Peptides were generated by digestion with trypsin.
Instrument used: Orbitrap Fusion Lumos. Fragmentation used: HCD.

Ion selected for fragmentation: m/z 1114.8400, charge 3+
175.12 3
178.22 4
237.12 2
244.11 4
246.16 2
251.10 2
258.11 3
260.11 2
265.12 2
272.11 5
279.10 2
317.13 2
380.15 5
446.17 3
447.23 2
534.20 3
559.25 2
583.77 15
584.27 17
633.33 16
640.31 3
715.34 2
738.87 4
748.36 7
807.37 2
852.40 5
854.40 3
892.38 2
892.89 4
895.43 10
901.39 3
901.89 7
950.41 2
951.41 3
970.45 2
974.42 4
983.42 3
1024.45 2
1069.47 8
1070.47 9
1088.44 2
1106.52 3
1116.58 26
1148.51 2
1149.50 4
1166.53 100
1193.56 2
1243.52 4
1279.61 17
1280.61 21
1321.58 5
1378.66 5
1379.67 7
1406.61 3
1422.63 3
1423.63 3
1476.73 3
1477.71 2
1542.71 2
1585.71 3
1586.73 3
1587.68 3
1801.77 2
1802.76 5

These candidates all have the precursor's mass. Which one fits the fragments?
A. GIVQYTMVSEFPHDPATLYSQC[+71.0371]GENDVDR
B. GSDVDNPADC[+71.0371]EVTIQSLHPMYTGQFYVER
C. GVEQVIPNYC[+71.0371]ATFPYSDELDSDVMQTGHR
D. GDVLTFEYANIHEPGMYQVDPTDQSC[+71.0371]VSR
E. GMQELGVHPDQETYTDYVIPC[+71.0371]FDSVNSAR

E
Matched b and y fragment ions: 2 for A, 1 for B, 1 for C, 4 for D and 22 for E.

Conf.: 90%
Annotation:
| m/z | ion |
|---|---|
| 175.12 | y1 |
| 246.16 | y2 |
| 447.23 | y4 |
| 633.33 | y6 |
| 748.36 | y7 |
| 895.43 | y8 |
| 1069.47 | y9 |
| 1166.53 | y10 |
| 583.77 | y10^2 |
| 1279.61 | y11 |
| 640.31 | y11^2 |
| 1378.66 | y12 |
| 317.13 | b3 |
| 446.17 | b4 |
| 559.25 | b5 |
| 715.34 | b7 |
| 852.40 | b8 |
| 1321.58 | b12 |
| 1422.63 | b13 |
| 1585.71 | b14 |
| 1801.77 | b16 |
| 901.39 | b16^2 |
| 1148.51 | y10-H2O |
| 1149.50 | y10-NH3 |
| 892.38 | b16-H2O^2 |
| 892.89 | b16-NH3^2 |
| 974.42 | b17-NH3^2 |
| 237.12 | internal TY-CO |
| 244.11 | internal PC[+71.0371]-CO |
| 251.10 | internal DY-CO |
| 258.11 | internal QE |
| 260.11 | internal MQ |
| 265.12 | internal TY |
| 272.11 | internal PC[+71.0371] |
| 279.10 | internal DY |
| 380.15 | internal YTD |
| 534.20 | internal PC[+71.0371]FD |
| 584.27 | y10^2 13C |
| 901.89 | b16^2 13C |
| 1070.47 | y9 13C |
| 1280.61 | y11 13C |
| 1379.67 | y12 13C |
| 1423.63 | b13 13C |
| 1802.76 | b16 13C |